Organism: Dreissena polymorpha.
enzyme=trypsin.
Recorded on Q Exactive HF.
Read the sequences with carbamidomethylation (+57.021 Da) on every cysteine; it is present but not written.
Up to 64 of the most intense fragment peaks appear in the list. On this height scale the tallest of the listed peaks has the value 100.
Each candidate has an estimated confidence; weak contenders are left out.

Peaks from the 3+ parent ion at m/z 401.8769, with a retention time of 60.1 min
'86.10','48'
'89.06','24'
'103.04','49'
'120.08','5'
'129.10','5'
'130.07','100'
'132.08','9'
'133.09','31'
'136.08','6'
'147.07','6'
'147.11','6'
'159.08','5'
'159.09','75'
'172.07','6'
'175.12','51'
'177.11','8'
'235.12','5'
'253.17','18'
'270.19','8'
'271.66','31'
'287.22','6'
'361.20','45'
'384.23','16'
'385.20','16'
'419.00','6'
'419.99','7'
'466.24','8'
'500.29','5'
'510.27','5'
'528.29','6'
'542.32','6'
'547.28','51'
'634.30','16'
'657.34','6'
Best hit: LRNWSWWR
P(correct): 0.99
Other possibilities: -
Modifications: none
Intensity explained: 48%
Cleavages seen: 6 of 7
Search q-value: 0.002
Protein: Myosin motor domain-containing protein (DPMN_026642, A0A9D4RDQ0)
Observed mass: 1202.609 Da
Order taken from the database: L1-R2
Peak assignments:
  175.12 y1
  361.20 y2
  547.28 y3
  634.30 y4
  270.19 b2
  384.23 b3
  657.34 b5
  253.17 b2-NH3
  86.10 imm L/I
  159.09 imm W